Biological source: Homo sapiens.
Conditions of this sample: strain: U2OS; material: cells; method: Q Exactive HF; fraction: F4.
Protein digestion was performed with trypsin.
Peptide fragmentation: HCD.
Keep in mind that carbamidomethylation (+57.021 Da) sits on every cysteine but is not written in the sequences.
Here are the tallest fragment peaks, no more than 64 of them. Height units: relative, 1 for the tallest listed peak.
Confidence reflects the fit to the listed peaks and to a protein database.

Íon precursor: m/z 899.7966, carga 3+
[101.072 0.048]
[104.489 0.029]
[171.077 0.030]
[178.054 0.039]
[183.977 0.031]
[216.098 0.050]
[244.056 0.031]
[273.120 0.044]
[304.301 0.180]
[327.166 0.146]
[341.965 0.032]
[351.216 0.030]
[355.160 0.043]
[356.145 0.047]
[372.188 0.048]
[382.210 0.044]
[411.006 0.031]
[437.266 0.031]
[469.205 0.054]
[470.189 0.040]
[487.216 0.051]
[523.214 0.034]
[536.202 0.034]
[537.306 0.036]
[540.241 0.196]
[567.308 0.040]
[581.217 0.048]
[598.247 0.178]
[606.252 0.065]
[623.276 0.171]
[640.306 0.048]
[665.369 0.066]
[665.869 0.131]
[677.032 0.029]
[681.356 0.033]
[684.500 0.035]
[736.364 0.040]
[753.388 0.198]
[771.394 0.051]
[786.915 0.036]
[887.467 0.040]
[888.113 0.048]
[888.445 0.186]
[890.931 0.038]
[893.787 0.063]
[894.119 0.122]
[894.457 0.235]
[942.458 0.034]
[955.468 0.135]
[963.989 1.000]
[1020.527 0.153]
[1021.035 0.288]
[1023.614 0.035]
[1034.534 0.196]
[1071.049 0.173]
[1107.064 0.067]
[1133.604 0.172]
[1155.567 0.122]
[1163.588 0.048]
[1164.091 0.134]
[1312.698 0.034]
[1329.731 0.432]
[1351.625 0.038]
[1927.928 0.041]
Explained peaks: 101.072 a1 | 216.098 b2 | 273.120 b3 | 355.160 b4-NH3 | 356.145 internal PEE | 372.188 b4 | 469.205 b5-NH3 | 470.189 internal PEEN | 537.306 y4 | 540.241 b6-NH3 | 567.308 y9++ | 598.247 internal PEENQ | 640.306 b7-H2O | 665.369 y11++ | 753.388 b8-H2O | 771.394 b8 | 887.467 y7 | 893.787 parent-H2O+++ | 894.119 parent-NH3+++ | 894.457 parent-NH3+++ isotope | 955.468 y16-NH3++ | 963.989 y16++ | 1020.527 y17++ | 1021.035 y17++ isotope | 1034.534 y8 | 1071.049 y18++ | 1133.604 y9 | 1163.588 y20++ | 1312.698 y11-NH3 | 1329.731 y11 | 1351.625 b13-NH3
Candidates:
- QSGVNATLPEENQPVVFNHVYNIK, high, 90%
Formula: C120H185N33O38
Theoretical neutral mass: 2696.3558 Da
Mass error: +4.5 ppm
Neutral mass: 2696.368 Da
Order taken from the database: Q1-S2, N5-A6, P9-Q13, P14-V15, N18-V20, Y21-K24